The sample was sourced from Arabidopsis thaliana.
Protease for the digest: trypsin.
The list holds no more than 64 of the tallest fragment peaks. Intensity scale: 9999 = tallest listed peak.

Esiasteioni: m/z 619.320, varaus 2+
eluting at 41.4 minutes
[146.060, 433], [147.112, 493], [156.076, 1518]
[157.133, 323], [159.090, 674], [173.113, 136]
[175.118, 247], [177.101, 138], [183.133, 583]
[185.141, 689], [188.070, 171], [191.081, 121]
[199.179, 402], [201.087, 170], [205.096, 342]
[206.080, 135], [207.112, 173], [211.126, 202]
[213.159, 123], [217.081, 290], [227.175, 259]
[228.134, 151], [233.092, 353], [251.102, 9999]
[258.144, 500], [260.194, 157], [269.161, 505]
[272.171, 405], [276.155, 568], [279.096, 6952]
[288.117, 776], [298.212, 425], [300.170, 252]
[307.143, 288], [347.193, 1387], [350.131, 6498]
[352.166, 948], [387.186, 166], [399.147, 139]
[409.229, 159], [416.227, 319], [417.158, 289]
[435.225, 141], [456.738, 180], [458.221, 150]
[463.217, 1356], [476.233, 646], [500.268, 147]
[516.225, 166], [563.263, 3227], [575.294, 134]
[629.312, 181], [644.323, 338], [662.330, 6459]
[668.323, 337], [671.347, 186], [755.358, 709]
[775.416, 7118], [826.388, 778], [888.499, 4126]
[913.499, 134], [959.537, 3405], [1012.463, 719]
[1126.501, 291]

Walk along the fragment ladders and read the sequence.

The 2+ precursor ion, m/z 619.320, has neutral mass 1236.625 Da.

y ladder, starting at 19.018 for water plus a proton, read from the C-terminus:
y1 147.112: +128.094 = K
y2 276.155: +129.043 = E
y3 347.193: +71.038 = A
y4 476.233: +129.040 = E
y5 563.263: +87.030 = S
y6 662.330: +99.067 = V
y7 775.416: +113.086 = L/I
y8 888.499: +113.083 = L/I
y9 959.537: +71.038 = A
How far from the last y ion to MH+? 278.10 = a gap (could be D + Y, or F + M, or M + M(+15.99), in either order)

With a proton (1.007) as the starting point, the b ladder from the N-terminus reads:
b2 279.096: +278.089 = a gap (could be D + Y, or M + M(+15.99), in either order)
b3 350.131: +71.035 = A
b4 463.217: +113.086 = L/I

That gives [278.089 Da]ALLVSEAEK; these steps do not settle the rest. I and L are not distinguished.

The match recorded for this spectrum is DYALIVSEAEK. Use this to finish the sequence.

278.089: DY, 278.090 by calculation
The peptide's calculated mass is 1236.624 Da.

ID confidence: very high
Identified fragments: 147.112: y1 | 199.179: internal-LI-28 | 201.087: internal-EA | 213.159: internal-IV | 217.081: internal-SE | 227.175: internal-LI | 251.102: a2 | 258.144: y2-18 | 276.155: y2 | 279.096: b2 | 288.117: internal-SEA | 298.212: internal-ALI | 347.193: y3 | 350.131: b3 | 387.186: internal-VSEA | 417.158: internal-SEAE | 435.225: a4 | 458.221: y4-18 | 463.217: b4 | 476.233: y4 | 563.263: y5 | 644.323: y6-18 | 662.330: y6 | 775.416: y7 | 888.499: y8 | 959.537: y9